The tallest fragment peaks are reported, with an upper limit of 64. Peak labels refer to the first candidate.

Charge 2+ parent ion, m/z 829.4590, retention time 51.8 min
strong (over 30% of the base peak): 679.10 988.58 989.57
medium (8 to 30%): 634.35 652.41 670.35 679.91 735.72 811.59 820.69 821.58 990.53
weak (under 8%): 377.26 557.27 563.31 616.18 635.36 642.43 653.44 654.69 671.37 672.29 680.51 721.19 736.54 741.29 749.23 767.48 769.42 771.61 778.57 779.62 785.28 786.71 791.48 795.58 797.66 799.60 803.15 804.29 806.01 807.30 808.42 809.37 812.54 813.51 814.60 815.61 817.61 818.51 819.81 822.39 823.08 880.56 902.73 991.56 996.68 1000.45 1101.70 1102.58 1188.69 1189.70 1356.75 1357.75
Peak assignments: y_3 +TTR (377.26), y_5 +SV (563.31), y_6 +A (634.35), y_8 +GS (778.57), y_10 +PL (988.58), y_11 +L (1101.70), y_12 +S (1188.69), y_14 +PA (1356.75), y_14++ (679.10), y_15++ +L (735.72), b_6 (557.27), b_7 +L (670.35), b_8 +P (767.48), b_9 +L (880.56), b_7-H2O (652.41), a_7 (642.43), precursor-H2O++ (820.69), y_6 isotope (635.36), b_7-H2O isotope (653.44), b_7 isotope (671.37), y_8 isotope (779.62), y_10 isotope (989.57), y_11 isotope (1102.58), y_12 isotope (1189.70)
Candidate: STLPASLPLGSASVTTR
Conf.: 0.99
Lower-ranked matches: nothing close
Modifications: none | Protein match: Hepatocyte nuclear factor 3-alpha (FOXA1, P55317) | Organism: Homo sapiens | Observed mass: 1656.903 Da | Specificity: one end was not made by the enzyme | Order taken from the database: S1-T2, P4-A5, G10-S11, S13-V14, T15-R17

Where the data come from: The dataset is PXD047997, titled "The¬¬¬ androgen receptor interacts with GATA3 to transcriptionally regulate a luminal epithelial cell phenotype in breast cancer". Taxonomy: Homo sapiens. Sample details: material: breast cancer cell line chromatin; extract: chromatin immunoprecipitation (RIME). Digestion: trypsin. Setup: LTQ Orbitrap Velos, CID. Fragments were measured at unit resolution, so match them within 0.5 m/z.